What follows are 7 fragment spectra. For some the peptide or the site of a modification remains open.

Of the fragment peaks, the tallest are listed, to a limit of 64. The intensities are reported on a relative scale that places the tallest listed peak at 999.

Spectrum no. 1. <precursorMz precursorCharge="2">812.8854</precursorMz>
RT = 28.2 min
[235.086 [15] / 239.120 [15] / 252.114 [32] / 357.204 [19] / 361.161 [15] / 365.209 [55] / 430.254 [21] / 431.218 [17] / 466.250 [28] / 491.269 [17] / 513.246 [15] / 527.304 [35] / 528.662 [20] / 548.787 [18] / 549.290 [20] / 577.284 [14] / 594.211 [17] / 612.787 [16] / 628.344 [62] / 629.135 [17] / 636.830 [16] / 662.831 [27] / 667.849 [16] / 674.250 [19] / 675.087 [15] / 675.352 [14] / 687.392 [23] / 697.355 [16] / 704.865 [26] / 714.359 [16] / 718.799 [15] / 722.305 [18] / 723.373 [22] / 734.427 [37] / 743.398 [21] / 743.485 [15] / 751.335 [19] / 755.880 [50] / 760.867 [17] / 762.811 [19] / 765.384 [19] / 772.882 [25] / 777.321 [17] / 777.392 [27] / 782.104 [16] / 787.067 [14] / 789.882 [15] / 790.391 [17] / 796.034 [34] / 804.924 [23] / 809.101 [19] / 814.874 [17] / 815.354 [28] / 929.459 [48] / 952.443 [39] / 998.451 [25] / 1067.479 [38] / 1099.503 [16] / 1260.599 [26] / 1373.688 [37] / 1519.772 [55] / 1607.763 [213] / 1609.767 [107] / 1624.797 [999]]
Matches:
1. NHITTEWDTPRPSA (confidence 90%)
Elemental formula: C70H105N21O24 | Calculated monoisotopic mass: 1623.7641 Da | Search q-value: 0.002
Marked peaks:
[235.086 [15] <b2-NH3> / 239.120 [15] <n/a> / 252.114 [32] <b2> / 357.204 [19] <n/a> / 361.161 [15] <n/a> / 365.209 [55] <n/a> / 430.254 [21] <y4> / 431.218 [17] <n/a> / 466.250 [28] <b4> / 491.269 [17] <n/a> / 513.246 [15] <n/a> / 527.304 [35] <y5> / 528.662 [20] <n/a> / 548.787 [18] <n/a> / 549.290 [20] <b5-H2O> / 577.284 [14] <n/a> / 594.211 [17] <n/a> / 612.787 [16] <n/a> / 628.344 [62] <y6> / 629.135 [17] <n/a> / 636.830 [16] <n/a> / 662.831 [27] <n/a> / 667.849 [16] <n/a> / 674.250 [19] <n/a> / 675.087 [15] <n/a> / 675.352 [14] <n/a> / 687.392 [23] <n/a> / 697.355 [16] <n/a> / 704.865 [26] <n/a> / 714.359 [16] <n/a> / 718.799 [15] <n/a> / 722.305 [18] <n/a> / 723.373 [22] <n/a> / 734.427 [37] <n/a> / 743.398 [21] <n/a> / 743.485 [15] <n/a> / 751.335 [19] <n/a> / 755.880 [50] <y13^2> / 760.867 [17] <n/a> / 762.811 [19] <n/a> / 765.384 [19] <n/a> / 772.882 [25] <n/a> / 777.321 [17] <n/a> / 777.392 [27] <n/a> / 782.104 [16] <n/a> / 787.067 [14] <n/a> / 789.882 [15] <n/a> / 790.391 [17] <n/a> / 796.034 [34] <n/a> / 804.924 [23] <n/a> / 809.101 [19] <n/a> / 814.874 [17] <n/a> / 815.354 [28] <n/a> / 929.459 [48] <y8> / 952.443 [39] <n/a> / 998.451 [25] <n/a> / 1067.479 [38] <n/a> / 1099.503 [16] <n/a> / 1260.599 [26] <y11> / 1373.688 [37] <y12> / 1519.772 [55] <n/a> / 1607.763 [213] <n/a> / 1609.767 [107] <n/a> / 1624.797 [999] <precursor>]

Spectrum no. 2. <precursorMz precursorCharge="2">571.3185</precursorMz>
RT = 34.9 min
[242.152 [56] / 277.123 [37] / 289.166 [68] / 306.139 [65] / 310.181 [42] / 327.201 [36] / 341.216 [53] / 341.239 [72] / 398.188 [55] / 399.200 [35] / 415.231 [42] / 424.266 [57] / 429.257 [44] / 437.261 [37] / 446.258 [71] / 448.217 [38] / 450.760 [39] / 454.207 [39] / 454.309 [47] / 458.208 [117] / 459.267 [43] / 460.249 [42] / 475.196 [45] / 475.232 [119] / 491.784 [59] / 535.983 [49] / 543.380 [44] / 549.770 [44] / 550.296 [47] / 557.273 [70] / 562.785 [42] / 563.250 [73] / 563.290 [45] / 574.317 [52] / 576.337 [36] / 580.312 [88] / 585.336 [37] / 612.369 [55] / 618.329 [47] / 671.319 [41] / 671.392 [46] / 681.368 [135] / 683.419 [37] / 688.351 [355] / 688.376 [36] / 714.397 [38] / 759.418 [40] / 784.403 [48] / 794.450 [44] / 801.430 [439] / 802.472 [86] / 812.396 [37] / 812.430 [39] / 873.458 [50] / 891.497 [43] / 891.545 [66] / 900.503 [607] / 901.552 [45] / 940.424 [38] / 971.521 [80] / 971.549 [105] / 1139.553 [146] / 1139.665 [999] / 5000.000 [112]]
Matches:
1. (+57.02)-LAVLNVADNR (confidence 70%)
2. something else (confidence 30%)
Marked peaks:
[242.152 [56] <b2> / 277.123 [37] <n/a> / 289.166 [68] <y2> / 306.139 [65] <n/a> / 310.181 [42] <n/a> / 327.201 [36] <n/a> / 341.216 [53] <n/a> / 341.239 [72] <n/a> / 398.188 [55] <n/a> / 399.200 [35] <n/a> / 415.231 [42] <n/a> / 424.266 [57] <n/a> / 429.257 [44] <n/a> / 437.261 [37] <n/a> / 446.258 [71] <n/a> / 448.217 [38] <n/a> / 450.760 [39] <y8^2> / 454.207 [39] <n/a> / 454.309 [47] <b4> / 458.208 [117] <y4-NH3> / 459.267 [43] <n/a> / 460.249 [42] <n/a> / 475.196 [45] <n/a> / 475.232 [119] <y4> / 491.784 [59] <n/a> / 535.983 [49] <n/a> / 543.380 [44] <n/a> / 549.770 [44] <n/a> / 550.296 [47] <n/a> / 557.273 [70] <y5-NH3> / 562.785 [42] <n/a> / 563.250 [73] <n/a> / 563.290 [45] <n/a> / 574.317 [52] <n/a> / 576.337 [36] <n/a> / 580.312 [88] <n/a> / 585.336 [37] <n/a> / 612.369 [55] <n/a> / 618.329 [47] <n/a> / 671.319 [41] <y6-NH3> / 671.392 [46] <n/a> / 681.368 [135] <n/a> / 683.419 [37] <n/a> / 688.351 [355] <y6> / 688.376 [36] <n/a> / 714.397 [38] <n/a> / 759.418 [40] <n/a> / 784.403 [48] <y7-NH3> / 794.450 [44] <n/a> / 801.430 [439] <y7> / 802.472 [86] <n/a> / 812.396 [37] <n/a> / 812.430 [39] <n/a> / 873.458 [50] <n/a> / 891.497 [43] <n/a> / 891.545 [66] <n/a> / 900.503 [607] <y8> / 901.552 [45] <n/a> / 940.424 [38] <n/a> / 971.521 [80] <n/a> / 971.549 [105] <y9> / 1139.553 [146] <n/a> / 1139.665 [999] <n/a> / 5000.000 [112] <n/a>]

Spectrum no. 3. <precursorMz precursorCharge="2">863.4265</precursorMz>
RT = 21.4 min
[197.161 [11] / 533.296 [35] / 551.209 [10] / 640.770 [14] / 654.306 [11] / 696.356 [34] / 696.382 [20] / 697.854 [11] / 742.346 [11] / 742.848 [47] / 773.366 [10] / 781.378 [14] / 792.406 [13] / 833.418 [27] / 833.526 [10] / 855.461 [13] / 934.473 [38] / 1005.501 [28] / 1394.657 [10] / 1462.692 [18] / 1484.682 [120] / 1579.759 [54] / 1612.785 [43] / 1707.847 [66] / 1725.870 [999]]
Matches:
1. LKSN(+0.98)NYATHYAESVK (confidence 65%)
2. LKSNN(+0.98)YATHYAESVK (confidence 30%)
Marked peaks (first sequence):
[197.161 [11] <n/a> / 533.296 [35] <y5> / 551.209 [10] <n/a> / 640.770 [14] <n/a> / 654.306 [11] <n/a> / 696.356 [34] <y6> / 696.382 [20] <n/a> / 697.854 [11] <n/a> / 742.346 [11] <n/a> / 742.848 [47] <y13^2> / 773.366 [10] <n/a> / 781.378 [14] <b14-H2O^2> / 792.406 [13] <b7> / 833.418 [27] <y7> / 833.526 [10] <n/a> / 855.461 [13] <n/a> / 934.473 [38] <y8> / 1005.501 [28] <y9> / 1394.657 [10] <n/a> / 1462.692 [18] <b13-H2O> / 1484.682 [120] <y13> / 1579.759 [54] <b14> / 1612.785 [43] <y14> / 1707.847 [66] <n/a> / 1725.870 [999] <precursor>]

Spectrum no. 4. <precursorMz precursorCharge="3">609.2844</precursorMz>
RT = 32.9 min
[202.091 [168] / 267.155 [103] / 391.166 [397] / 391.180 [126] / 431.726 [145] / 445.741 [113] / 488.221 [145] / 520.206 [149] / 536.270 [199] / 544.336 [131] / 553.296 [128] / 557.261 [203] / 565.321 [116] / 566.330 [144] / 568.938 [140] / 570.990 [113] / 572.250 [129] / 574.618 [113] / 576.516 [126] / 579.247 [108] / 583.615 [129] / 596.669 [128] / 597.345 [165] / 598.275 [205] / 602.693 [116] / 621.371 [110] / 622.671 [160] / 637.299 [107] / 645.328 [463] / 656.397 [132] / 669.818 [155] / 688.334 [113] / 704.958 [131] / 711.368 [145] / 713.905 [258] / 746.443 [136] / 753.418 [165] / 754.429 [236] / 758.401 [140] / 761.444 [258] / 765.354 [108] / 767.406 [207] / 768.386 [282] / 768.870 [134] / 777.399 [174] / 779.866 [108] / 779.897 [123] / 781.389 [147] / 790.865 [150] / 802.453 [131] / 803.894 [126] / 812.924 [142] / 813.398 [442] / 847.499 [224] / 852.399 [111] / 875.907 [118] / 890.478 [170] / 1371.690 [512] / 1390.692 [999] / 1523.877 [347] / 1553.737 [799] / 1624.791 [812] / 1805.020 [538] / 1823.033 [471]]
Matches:
1. SNAYTDFHHTVFHIH (confidence 75%)
2. something else (confidence 25%)
Marked peaks:
[202.091 [168] <n/a> / 267.155 [103] <n/a> / 391.166 [397] <n/a> / 391.180 [126] <n/a> / 431.726 [145] <n/a> / 445.741 [113] <y7^2> / 488.221 [145] <n/a> / 520.206 [149] <b5-NH3> / 536.270 [199] <n/a> / 544.336 [131] <n/a> / 553.296 [128] <y4> / 557.261 [203] <n/a> / 565.321 [116] <n/a> / 566.330 [144] <n/a> / 568.938 [140] <n/a> / 570.990 [113] <n/a> / 572.250 [129] <n/a> / 574.618 [113] <n/a> / 576.516 [126] <n/a> / 579.247 [108] <b10-NH3^2> / 583.615 [129] <n/a> / 596.669 [128] <n/a> / 597.345 [165] <n/a> / 598.275 [205] <n/a> / 602.693 [116] <n/a> / 621.371 [110] <n/a> / 622.671 [160] <n/a> / 637.299 [107] <b11^2> / 645.328 [463] <y10^2> / 656.397 [132] <n/a> / 669.818 [155] <n/a> / 688.334 [113] <n/a> / 704.958 [131] <n/a> / 711.368 [145] <n/a> / 713.905 [258] <n/a> / 746.443 [136] <n/a> / 753.418 [165] <y6> / 754.429 [236] <n/a> / 758.401 [140] <n/a> / 761.444 [258] <n/a> / 765.354 [108] <n/a> / 767.406 [207] <n/a> / 768.386 [282] <y12-H2O^2> / 768.870 [134] <n/a> / 777.399 [174] <n/a> / 779.866 [108] <n/a> / 779.897 [123] <n/a> / 781.389 [147] <n/a> / 790.865 [150] <n/a> / 802.453 [131] <n/a> / 803.894 [126] <y13-H2O^2> / 812.924 [142] <n/a> / 813.398 [442] <n/a> / 847.499 [224] <n/a> / 852.399 [111] <n/a> / 875.907 [118] <n/a> / 890.478 [170] <y7> / 1371.690 [512] <n/a> / 1390.692 [999] <y11> / 1523.877 [347] <n/a> / 1553.737 [799] <y12> / 1624.791 [812] <y13> / 1805.020 [538] <n/a> / 1823.033 [471] <n/a>]

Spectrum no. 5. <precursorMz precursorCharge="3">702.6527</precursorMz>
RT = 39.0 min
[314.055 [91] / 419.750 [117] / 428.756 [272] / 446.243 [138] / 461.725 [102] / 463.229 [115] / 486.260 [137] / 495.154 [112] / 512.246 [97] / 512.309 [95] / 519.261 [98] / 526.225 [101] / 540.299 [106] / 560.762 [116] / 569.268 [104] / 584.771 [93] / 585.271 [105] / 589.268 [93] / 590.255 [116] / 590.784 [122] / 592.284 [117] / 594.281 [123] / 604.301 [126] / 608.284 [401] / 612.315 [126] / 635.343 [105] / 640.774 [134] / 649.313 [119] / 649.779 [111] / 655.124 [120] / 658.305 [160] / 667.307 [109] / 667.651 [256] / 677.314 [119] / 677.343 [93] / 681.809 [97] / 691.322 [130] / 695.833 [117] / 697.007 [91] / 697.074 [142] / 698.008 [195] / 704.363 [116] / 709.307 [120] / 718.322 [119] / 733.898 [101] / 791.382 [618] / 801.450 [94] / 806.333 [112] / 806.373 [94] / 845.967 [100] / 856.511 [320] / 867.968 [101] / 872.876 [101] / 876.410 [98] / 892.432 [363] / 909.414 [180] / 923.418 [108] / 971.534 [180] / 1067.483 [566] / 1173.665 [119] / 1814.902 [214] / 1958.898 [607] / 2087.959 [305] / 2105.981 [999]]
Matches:
1. FGSC(+57.02)KFPENFTGC(+57.02)QDLAK (confidence 50%)
2. something else (confidence 50%)
Marked peaks:
[314.055 [91] <n/a> / 419.750 [117] <n/a> / 428.756 [272] <n/a> / 446.243 [138] <n/a> / 461.725 [102] <n/a> / 463.229 [115] <n/a> / 486.260 [137] <n/a> / 495.154 [112] <n/a> / 512.246 [97] <n/a> / 512.309 [95] <n/a> / 519.261 [98] <n/a> / 526.225 [101] <n/a> / 540.299 [106] <n/a> / 560.762 [116] <n/a> / 569.268 [104] <n/a> / 584.771 [93] <n/a> / 585.271 [105] <n/a> / 589.268 [93] <n/a> / 590.255 [116] <n/a> / 590.784 [122] <n/a> / 592.284 [117] <n/a> / 594.281 [123] <n/a> / 604.301 [126] <n/a> / 608.284 [401] <n/a> / 612.315 [126] <n/a> / 635.343 [105] <n/a> / 640.774 [134] <n/a> / 649.313 [119] <n/a> / 649.779 [111] <b11-NH3^2> / 655.124 [120] <n/a> / 658.305 [160] <b11^2> / 667.307 [109] <n/a> / 667.651 [256] <n/a> / 677.314 [119] <n/a> / 677.343 [93] <n/a> / 681.809 [97] <y12-NH3^2> / 691.322 [130] <n/a> / 695.833 [117] <n/a> / 697.007 [91] <n/a> / 697.074 [142] <n/a> / 698.008 [195] <n/a> / 704.363 [116] <n/a> / 709.307 [120] <b6-H2O> / 718.322 [119] <n/a> / 733.898 [101] <n/a> / 791.382 [618] <y7> / 801.450 [94] <n/a> / 806.333 [112] <n/a> / 806.373 [94] <b7-H2O> / 845.967 [100] <n/a> / 856.511 [320] <n/a> / 867.968 [101] <n/a> / 872.876 [101] <n/a> / 876.410 [98] <n/a> / 892.432 [363] <y8> / 909.414 [180] <n/a> / 923.418 [108] <n/a> / 971.534 [180] <n/a> / 1067.483 [566] <n/a> / 1173.665 [119] <n/a> / 1814.902 [214] <n/a> / 1958.898 [607] <y17> / 2087.959 [305] <n/a> / 2105.981 [999] <n/a>]

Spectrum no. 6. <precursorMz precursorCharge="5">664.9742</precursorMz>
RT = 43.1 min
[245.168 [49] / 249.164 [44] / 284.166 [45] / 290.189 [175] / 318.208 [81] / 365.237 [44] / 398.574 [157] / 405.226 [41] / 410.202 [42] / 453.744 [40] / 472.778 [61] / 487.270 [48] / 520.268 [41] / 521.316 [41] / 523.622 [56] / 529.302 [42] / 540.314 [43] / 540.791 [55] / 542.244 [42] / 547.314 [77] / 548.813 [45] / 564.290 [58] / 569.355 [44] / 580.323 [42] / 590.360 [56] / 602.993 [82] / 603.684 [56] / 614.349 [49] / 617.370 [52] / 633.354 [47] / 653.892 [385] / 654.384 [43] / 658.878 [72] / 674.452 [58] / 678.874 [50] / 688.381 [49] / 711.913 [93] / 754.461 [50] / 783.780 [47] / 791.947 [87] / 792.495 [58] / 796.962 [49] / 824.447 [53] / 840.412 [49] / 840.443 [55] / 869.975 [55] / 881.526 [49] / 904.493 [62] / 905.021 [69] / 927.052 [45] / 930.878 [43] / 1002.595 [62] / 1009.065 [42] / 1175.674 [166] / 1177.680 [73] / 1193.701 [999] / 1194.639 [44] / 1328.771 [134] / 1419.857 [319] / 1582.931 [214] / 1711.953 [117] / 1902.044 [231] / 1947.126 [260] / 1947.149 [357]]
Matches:
1. FISKPNEVHKH(+57.02)PPAVYLLPPAREQLNLR (confidence 5%)
2. FISKPNEVH(+57.02)KHPPAVYLLPPAREQLNLR (confidence 5%)
3. FISKPNEVHK(+57.02)HPPAVYLLPPAREQLNLR (confidence 5%)
4. FISK(+57.02)PNEVHKHPPAVYLLPPAREQLNLR (confidence 5%)
5. something else (confidence 80%)
Marked peaks (first sequence):
[245.168 [49] <n/a> / 249.164 [44] <n/a> / 284.166 [45] <n/a> / 290.189 [175] <n/a> / 318.208 [81] <n/a> / 365.237 [44] <n/a> / 398.574 [157] <y10^3> / 405.226 [41] <n/a> / 410.202 [42] <n/a> / 453.744 [40] <n/a> / 472.778 [61] <n/a> / 487.270 [48] <n/a> / 520.268 [41] <n/a> / 521.316 [41] <n/a> / 523.622 [56] <b13^3> / 529.302 [42] <n/a> / 540.314 [43] <y9-NH3^2> / 540.791 [55] <n/a> / 542.244 [42] <n/a> / 547.314 [77] <n/a> / 548.813 [45] <y9^2> / 564.290 [58] <n/a> / 569.355 [44] <n/a> / 580.323 [42] <b15^3> / 590.360 [56] <n/a> / 602.993 [82] <n/a> / 603.684 [56] <n/a> / 614.349 [49] <n/a> / 617.370 [52] <y16^3> / 633.354 [47] <n/a> / 653.892 [385] <y11^2> / 654.384 [43] <n/a> / 658.878 [72] <n/a> / 674.452 [58] <n/a> / 678.874 [50] <b11-H2O^2> / 688.381 [49] <n/a> / 711.913 [93] <n/a> / 754.461 [50] <n/a> / 783.780 [47] <n/a> / 791.947 [87] <y13^2> / 792.495 [58] <n/a> / 796.962 [49] <n/a> / 824.447 [53] <n/a> / 840.412 [49] <n/a> / 840.443 [55] <n/a> / 869.975 [55] <b15^2> / 881.526 [49] <n/a> / 904.493 [62] <n/a> / 905.021 [69] <n/a> / 927.052 [45] <n/a> / 930.878 [43] <n/a> / 1002.595 [62] <n/a> / 1009.065 [42] <n/a> / 1175.674 [166] <y10-H2O> / 1177.680 [73] <n/a> / 1193.701 [999] <y10> / 1194.639 [44] <n/a> / 1328.771 [134] <n/a> / 1419.857 [319] <y12> / 1582.931 [214] <y13> / 1711.953 [117] <n/a> / 1902.044 [231] <b16> / 1947.126 [260] <y17> / 1947.149 [357] <n/a>]

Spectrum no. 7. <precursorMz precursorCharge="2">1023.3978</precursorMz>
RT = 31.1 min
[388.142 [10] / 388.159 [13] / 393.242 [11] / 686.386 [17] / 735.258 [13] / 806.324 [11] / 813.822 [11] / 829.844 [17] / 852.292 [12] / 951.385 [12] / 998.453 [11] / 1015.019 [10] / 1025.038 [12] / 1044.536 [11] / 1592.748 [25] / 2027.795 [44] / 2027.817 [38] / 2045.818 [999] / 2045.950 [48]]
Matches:
1. (+57.02)-SGGEGEC(+57.02)YMC(+57.02)GDVGHFAR (confidence 15%)
2. SGGEGEC(+57.02)YMC(+57.02)GDVGH(+57.02)FAR (confidence 10%)
3. SGGEGEC(+57.02)YM(+57.02)C(+57.02)GDVGHFAR (confidence 5%)
4. something else (confidence 70%)
Marked peaks (first sequence):
[388.142 [10] <b4> / 388.159 [13] <n/a> / 393.242 [11] <n/a> / 686.386 [17] <y6> / 735.258 [13] <n/a> / 806.324 [11] <n/a> / 813.822 [11] <n/a> / 829.844 [17] <y14^2> / 852.292 [12] <n/a> / 951.385 [12] <y17^2> / 998.453 [11] <n/a> / 1015.019 [10] <n/a> / 1025.038 [12] <n/a> / 1044.536 [11] <n/a> / 1592.748 [25] <n/a> / 2027.795 [44] <n/a> / 2027.817 [38] <n/a> / 2045.818 [999] <n/a> / 2045.950 [48] <n/a>]

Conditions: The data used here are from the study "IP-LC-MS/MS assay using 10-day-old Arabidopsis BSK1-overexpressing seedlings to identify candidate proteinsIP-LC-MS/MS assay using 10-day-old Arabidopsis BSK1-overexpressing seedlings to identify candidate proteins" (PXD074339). Sample: Arabidopsis thaliana. Seedling proteins extracted in sucrose/Tris buffer, anti-GFP magnetic bead immunoprecipitation, DTT reduction, iodoacetamide alkylation, trypsin digestion; Easy-nLC 1200 coupled to timsTOF Pro LC-MS/MS. Experimental condition: material: seedlings; time: 10 days; extract: anti-GFP immunoprecipitation. Cleaved with trypsin. The fragmentation method was CID, and the measurements were made on timsTOF Pro.